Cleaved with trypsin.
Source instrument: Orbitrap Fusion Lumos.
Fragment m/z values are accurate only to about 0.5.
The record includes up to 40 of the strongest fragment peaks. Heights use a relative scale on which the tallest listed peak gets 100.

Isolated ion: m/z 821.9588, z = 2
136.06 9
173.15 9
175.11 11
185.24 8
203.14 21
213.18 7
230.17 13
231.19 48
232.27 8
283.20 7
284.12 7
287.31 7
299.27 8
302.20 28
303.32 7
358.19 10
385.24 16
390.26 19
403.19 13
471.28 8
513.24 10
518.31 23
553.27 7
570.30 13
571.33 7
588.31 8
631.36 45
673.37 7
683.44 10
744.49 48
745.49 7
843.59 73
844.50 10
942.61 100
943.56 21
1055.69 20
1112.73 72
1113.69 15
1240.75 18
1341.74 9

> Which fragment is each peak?
ion	m/z
y1	175.11
y4	390.26
y5	518.31
y6	631.36
y7	744.49
y8	843.59
y9	942.61
y10	1055.69
y11	1112.73
y12	1240.75
y13	1341.74
b2	231.19
b3	302.20
b4	403.19
b6	588.31
b2-18	213.18
b3-18	284.12
b4-18	385.24
b5-18	513.24
b6-18	570.30
b7-18	683.44
a2	203.14
a7	673.37
y7 iso1	745.49
y8 iso1	844.50
y9 iso1	943.56
y11 iso1	1113.69

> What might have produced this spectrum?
{"TEATQGIVVILQSAGR": "firm"}

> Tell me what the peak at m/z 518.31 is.
That's y5 at m/z 518.31, in other words the last 5 residues (QSAGR), charge 1+.

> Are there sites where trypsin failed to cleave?
There are none.

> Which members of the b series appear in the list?
b2, b3, b4 and b6.